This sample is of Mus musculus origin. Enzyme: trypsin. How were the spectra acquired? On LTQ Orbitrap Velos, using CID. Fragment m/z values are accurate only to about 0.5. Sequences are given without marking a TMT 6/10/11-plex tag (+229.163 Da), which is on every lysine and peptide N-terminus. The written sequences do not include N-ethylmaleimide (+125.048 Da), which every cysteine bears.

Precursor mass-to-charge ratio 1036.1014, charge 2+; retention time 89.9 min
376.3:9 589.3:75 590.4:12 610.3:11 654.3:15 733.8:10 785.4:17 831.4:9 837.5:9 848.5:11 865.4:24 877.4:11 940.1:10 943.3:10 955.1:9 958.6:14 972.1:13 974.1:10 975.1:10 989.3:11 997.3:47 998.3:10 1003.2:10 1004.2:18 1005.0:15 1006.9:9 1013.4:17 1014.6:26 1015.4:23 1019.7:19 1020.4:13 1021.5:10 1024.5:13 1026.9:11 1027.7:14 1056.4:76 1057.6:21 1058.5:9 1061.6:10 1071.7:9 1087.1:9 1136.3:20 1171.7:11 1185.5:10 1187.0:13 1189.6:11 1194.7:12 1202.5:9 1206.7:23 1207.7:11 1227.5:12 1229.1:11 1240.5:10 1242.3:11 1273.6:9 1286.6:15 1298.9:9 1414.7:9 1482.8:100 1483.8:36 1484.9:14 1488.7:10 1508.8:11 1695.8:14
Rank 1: FSVGSASPSSVLLYAK
Confidence: fairly confident
Modified residues: only the fixed ones
Molecular formula: C90[13C]8H157N19[15N]2O27
Error: +5.6 ppm
Share of listed intensity explained: 12%
Bond coverage: 4 of 15
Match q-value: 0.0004
Protein: Dihydroxyacetone phosphate acyltransferase (Gnpat, P98192)
Residues: 11-26
Precursor neutral mass: 2070.188 Da
Stretches of unproven order: F1-V3, G4-S7, P8-L13, Y14-A15
What each peak is:
- 376.3: y(1)
- 610.3: y(3)
- 837.5: a(7)
- 865.4: b(7)
- 1026.9: precursor-H2O(2+)
- 1189.6: y(9)-NH3
- 1206.7: y(9)
- 1207.7: y(9) M+1
- 1508.8: y(13)
- 1695.8: b(15)